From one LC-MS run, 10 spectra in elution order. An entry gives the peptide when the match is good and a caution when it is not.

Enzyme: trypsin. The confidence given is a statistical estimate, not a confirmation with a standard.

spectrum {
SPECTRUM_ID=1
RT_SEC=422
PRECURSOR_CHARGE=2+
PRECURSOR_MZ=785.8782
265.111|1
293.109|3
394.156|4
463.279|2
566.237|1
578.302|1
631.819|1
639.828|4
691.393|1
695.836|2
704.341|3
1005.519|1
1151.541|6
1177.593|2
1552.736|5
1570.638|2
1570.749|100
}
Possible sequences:
#1 YETATGEQLDSTKK: fairly confident, 90%
Mass error: -6.6 ppm; Measured neutral mass: 1569.742 Da
Labelled peaks:
p	1570.749
b3	394.156
y12²⁺	639.828
b2	293.109
y13²⁺	704.341
y4	463.279
y13-NH3²⁺	695.836
y11	1177.593
b5	566.237
y9	1005.519
y6	691.393
a2	265.111
y5	578.302

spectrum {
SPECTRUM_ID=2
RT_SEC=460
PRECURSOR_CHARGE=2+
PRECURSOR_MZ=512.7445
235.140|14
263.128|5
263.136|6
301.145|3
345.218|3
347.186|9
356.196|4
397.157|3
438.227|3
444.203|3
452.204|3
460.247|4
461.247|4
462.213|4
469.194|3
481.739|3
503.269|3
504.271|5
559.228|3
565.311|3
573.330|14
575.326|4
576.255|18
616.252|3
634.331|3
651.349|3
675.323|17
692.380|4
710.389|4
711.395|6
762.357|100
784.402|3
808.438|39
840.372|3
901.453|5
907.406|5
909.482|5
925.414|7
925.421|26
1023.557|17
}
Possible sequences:
#1 VYSVNDAEK: confident, 99%
Mass error: -12.5 ppm; Measured neutral mass: 1023.474 Da
Labelled peaks:
y7	762.357
y8	925.421
y5	576.255
y6	675.323
a2	235.140
y3	347.186
b2	263.136
y8-H2O	907.406
y4	462.213
y4-H2O	444.203
y5-NH3	559.228
int. SVN	301.145

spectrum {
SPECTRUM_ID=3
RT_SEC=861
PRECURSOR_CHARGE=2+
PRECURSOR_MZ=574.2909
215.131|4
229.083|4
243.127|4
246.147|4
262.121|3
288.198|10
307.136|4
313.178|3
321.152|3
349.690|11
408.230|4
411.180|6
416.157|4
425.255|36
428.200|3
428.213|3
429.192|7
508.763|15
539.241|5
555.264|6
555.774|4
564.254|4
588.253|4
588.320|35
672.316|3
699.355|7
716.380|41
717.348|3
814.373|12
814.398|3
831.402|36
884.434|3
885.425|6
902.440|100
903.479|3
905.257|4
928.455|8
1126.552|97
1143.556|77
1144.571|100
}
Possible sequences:
#1 EIADQYHIR at M+3: confident, 99%
Measured neutral mass: 1146.567 Da (M+3 peak)
Labelled peaks:
y7	902.440
p	1144.571
y5	716.380
y3	425.255
y6	831.402
y4	588.320
y6-NH3	814.373
y2	288.198
b4	429.192
y5-NH3	699.355
b4-H2O	411.180
y7-NH3	885.425
b5-H2O	539.241
y3-NH3	408.230
b2	243.127
y7-H2O	884.434

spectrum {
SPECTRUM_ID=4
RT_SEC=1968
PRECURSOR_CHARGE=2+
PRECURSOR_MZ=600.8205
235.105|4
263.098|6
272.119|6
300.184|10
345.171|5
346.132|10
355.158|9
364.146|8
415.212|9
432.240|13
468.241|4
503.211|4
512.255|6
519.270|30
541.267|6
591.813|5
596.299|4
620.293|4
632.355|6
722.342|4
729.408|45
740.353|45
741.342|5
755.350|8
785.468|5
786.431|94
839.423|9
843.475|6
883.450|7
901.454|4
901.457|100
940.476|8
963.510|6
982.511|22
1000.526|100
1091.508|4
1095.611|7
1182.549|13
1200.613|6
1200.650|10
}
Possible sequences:
#1 SIVDGPISGEVK: confident, 99%
Mass error: -11.1 ppm; Measured neutral mass: 1199.626 Da
Labelled peaks:
y9	901.457
y10	1000.526
y8	786.431
y7	729.408
y5	519.270
y10-H2O	982.511
y4	432.240
b3	300.184
b4	415.212
y9-H2O	883.450
y11-H2O	1095.611
y6	632.355
p-H2O²⁺	591.813

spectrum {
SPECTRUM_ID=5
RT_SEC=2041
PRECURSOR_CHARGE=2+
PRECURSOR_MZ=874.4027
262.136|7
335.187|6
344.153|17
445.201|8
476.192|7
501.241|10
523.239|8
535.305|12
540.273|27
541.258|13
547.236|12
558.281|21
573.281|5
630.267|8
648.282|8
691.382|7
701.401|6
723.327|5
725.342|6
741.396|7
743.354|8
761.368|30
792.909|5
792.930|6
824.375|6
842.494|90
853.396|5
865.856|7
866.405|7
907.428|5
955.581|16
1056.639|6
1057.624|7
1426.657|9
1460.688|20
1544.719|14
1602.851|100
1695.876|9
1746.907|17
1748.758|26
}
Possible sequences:
#1 MAVQAAETYGYNVSDK at M+1: leaning, 75%
Measured neutral mass: 1746.791 Da (M+1 peak)
Labelled peaks:
y14	1544.719
b5	501.241
y2	262.136
y6	725.342
y13²⁺	723.327

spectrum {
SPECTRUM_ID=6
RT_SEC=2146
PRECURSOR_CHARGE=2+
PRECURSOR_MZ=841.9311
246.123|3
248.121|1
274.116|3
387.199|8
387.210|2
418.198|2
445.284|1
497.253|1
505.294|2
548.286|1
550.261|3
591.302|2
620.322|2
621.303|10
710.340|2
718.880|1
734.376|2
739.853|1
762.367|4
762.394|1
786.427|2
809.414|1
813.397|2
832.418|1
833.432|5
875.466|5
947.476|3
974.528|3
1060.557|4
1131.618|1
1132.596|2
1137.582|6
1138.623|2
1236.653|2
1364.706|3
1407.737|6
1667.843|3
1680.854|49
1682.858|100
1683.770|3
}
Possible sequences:
#1 C(cam)LLYAINGGVDEKTK at M+2: confident, 99%
Measured neutral mass: 1681.848 Da (M+2 peak)
Labelled peaks:
p	1680.854
b5	621.303
y13	1407.737
y8	833.432
y10	1060.557
b2	274.116
b4	550.261
a2	246.123
y9	947.476
b6	734.376
b3	387.210
y4	505.294
y5	620.322
p-NH3²⁺	832.418

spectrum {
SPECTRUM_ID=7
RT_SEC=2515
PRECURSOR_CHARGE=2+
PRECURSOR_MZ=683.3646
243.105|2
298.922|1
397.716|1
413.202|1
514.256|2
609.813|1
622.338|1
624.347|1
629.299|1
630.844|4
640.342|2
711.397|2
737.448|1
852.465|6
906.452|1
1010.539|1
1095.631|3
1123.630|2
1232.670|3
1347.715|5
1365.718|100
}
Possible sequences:
#1 RPAIWIDTGIHS: fairly confident, 90%
Mass error: -4.0 ppm; Measured neutral mass: 1364.715 Da
Labelled peaks:
p	1365.718
b7	852.465
b11²⁺	630.844
a10	1095.631
y5	514.256
b10	1123.630
y2	243.105
b9	1010.539
b6	737.448
y6	629.299
b11-NH3²⁺	622.338

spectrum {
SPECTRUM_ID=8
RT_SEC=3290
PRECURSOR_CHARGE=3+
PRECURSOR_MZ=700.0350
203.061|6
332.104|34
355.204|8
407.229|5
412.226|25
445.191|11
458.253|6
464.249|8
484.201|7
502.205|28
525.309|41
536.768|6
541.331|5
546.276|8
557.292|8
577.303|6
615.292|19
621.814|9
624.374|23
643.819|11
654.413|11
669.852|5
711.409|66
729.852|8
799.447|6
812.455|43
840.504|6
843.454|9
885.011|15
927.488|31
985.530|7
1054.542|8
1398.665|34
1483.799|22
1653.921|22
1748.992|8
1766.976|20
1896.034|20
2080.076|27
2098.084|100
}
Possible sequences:
#1 SDELGLKLESVDTSVLGHAK: confident, 99%
Mass error: -5.8 ppm; Measured neutral mass: 2097.083 Da
Labelled peaks:
p	2098.084
y7	711.409
y8	812.455
y5	525.309
b3	332.104
y9	927.488
b5	502.205
y4	412.226
y6	624.374
y16	1653.921
y14	1483.799
y17	1766.976
y18	1896.034
b6	615.292
b4	445.191
b12²⁺	643.819
y12²⁺	621.814
y9²⁺	464.249
y3	355.204
b10-H2O	1054.542
y11²⁺	557.292
y17-H2O	1748.992
b5-H2O	484.201
b9	985.530
b2	203.061
b11-H2O²⁺	577.303
b10²⁺	536.768
y13-NH3²⁺	669.852

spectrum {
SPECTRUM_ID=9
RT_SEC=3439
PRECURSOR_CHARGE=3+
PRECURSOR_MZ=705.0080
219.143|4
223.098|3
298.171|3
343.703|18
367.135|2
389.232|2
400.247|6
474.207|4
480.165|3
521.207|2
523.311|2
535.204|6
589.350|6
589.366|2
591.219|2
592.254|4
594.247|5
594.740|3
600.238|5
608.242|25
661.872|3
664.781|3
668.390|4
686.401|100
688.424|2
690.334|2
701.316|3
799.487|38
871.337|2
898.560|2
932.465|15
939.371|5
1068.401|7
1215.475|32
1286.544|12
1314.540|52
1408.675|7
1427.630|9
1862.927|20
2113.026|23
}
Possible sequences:
#1 SYDNDKTDEFVLPTVIEK: fairly confident, 90%
Mass error: -11.4 ppm; Measured neutral mass: 2112.002 Da
Labelled peaks:
y6	686.401
b11	1314.540
y7	799.487
b10	1215.475
b10²⁺	608.242
p	2113.026
y16	1862.927
y6²⁺	343.703
a11	1286.544
b12	1427.630
b9	1068.401
y7²⁺	400.247
y5	589.350
b8	939.371
y6-H2O	668.390
b4	480.165
y3	389.232
y9²⁺	523.311
y8	898.560

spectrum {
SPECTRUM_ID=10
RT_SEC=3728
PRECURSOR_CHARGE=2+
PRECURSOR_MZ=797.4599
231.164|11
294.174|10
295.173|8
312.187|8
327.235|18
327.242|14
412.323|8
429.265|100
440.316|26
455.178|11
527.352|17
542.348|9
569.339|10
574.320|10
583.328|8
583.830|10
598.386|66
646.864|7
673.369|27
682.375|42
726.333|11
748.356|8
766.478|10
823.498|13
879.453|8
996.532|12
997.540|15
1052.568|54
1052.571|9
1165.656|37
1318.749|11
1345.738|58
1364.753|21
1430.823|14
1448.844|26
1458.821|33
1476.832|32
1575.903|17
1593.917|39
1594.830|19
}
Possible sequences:
#1 KVVISAPAGNDLPTIV: confident, 99%
Mass error: -5.3 ppm; Measured neutral mass: 1592.905 Da
Labelled peaks:
y4	429.265
b6	598.386
b14-H2O	1345.738
b14²⁺	682.375
p	1593.917
b12	1165.656
b15-H2O	1458.821
b15	1476.832
b14-H2O²⁺	673.369
a15	1448.844
b4	440.316
b5	527.352
y10 M+1	997.540
b3	327.242
b9	823.498
y10	996.532
y2	231.164
b8	766.478
b12-H2O²⁺	574.320
b12²⁺ M+1	583.830
b11	1052.571
y5	542.348
b12²⁺	583.328
int. LPT	312.187
a4	412.323